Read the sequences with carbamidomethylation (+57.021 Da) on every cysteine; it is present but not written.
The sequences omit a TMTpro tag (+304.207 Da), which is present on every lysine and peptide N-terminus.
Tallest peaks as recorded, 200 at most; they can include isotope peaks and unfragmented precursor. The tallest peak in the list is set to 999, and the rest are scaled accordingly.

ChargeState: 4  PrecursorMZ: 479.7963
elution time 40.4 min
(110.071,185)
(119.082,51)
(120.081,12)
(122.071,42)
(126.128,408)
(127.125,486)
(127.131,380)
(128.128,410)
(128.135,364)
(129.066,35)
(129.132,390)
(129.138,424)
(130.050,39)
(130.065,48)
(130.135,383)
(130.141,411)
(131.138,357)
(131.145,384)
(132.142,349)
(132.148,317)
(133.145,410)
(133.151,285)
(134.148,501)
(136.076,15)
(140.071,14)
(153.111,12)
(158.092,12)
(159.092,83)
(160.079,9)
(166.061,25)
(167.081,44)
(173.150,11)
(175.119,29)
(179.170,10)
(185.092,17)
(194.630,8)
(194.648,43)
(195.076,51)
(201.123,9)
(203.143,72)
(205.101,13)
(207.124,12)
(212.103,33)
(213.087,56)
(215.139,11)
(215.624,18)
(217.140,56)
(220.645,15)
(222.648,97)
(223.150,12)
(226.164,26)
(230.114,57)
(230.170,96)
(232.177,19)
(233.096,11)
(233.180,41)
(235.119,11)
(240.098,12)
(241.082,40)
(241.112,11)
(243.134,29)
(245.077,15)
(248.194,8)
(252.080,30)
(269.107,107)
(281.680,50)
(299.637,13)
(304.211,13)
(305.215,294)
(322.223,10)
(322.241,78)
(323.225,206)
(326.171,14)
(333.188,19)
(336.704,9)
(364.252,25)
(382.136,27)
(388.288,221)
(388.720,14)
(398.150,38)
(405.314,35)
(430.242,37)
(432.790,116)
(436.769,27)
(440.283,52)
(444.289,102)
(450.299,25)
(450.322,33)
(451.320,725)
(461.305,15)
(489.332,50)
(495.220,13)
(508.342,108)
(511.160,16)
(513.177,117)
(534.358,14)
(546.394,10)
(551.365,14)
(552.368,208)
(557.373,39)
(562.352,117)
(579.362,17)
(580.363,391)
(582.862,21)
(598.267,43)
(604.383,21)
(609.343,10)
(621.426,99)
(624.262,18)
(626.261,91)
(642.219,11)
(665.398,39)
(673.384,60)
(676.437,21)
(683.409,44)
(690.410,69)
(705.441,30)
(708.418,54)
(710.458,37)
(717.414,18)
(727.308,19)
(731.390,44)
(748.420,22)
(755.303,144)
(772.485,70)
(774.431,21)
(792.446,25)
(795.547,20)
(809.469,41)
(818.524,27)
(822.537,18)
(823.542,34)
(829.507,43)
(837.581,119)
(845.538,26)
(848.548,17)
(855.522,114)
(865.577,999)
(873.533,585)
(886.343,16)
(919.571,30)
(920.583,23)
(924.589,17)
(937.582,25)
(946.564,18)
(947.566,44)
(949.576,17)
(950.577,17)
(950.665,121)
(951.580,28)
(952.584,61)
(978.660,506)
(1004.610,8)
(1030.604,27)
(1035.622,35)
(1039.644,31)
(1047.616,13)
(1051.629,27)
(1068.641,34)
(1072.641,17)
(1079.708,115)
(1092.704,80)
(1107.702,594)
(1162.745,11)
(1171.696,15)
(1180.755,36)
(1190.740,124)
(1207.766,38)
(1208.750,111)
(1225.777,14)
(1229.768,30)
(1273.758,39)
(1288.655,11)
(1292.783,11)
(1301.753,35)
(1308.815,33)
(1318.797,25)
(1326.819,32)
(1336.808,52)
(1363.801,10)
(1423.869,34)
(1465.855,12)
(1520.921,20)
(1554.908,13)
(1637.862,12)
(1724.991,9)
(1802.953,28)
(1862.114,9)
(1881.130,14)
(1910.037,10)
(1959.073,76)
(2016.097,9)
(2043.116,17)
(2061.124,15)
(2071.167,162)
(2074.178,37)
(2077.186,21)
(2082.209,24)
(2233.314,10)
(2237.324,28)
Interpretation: QKLETQEK
Estimated confidence: very high
PTMs: only the fixed ones | Molecular formula: C66[13C]21H149N15[15N]6O25 | Share of listed intensity explained: 63% | Backbone bonds with an ion: 6 of 7
Assignments: 126.128 tag reporter, 127.125 tag reporter, 127.131 tag reporter, 128.128 tag reporter, 128.135 tag reporter, 129.132 tag reporter, 129.138 tag reporter, 130.135 tag reporter, 130.141 tag reporter, 131.138 tag reporter, 131.145 tag reporter, 132.142 tag reporter, 132.148 tag reporter, 133.145 tag reporter, 133.151 tag reporter, 134.148 tag reporter, 212.103 int(TQ-H2O), 215.139 int(LE-CO), 226.164 y1++, 230.114 int(TQ), 243.134 int(LE), 281.680 y2-H2O++, 305.215 cleaved tag, 451.320 y1, 546.394 int(KL), 562.352 y2-H2O, 580.363 y2, 690.410 y3-H2O, 708.418 y3, 792.446 y4-NH3, 809.469 y4, 837.581 a2, 848.548 b2-NH3, 865.577 b2, 950.665 a3, 978.660 b3, 1079.708 a4, 1107.702 b4, 1180.755 a5, 1190.740 b5-H2O, 1208.750 b5, 1308.815 a6, 1318.797 b6-H2O, 1336.808 b6, 1465.855 b7

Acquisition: Organism: Rattus norvegicus. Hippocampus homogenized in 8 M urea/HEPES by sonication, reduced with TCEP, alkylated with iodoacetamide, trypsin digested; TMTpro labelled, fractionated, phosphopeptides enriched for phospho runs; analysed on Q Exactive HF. Conditions of this sample: material: hippocampus; time: young adult (8 weeks old at start); tmt mix: ethanol gavage and water gavage rats; fraction: 6. Proteins were cut into peptides with trypsin. Instrument for these spectra: Q Exactive HF.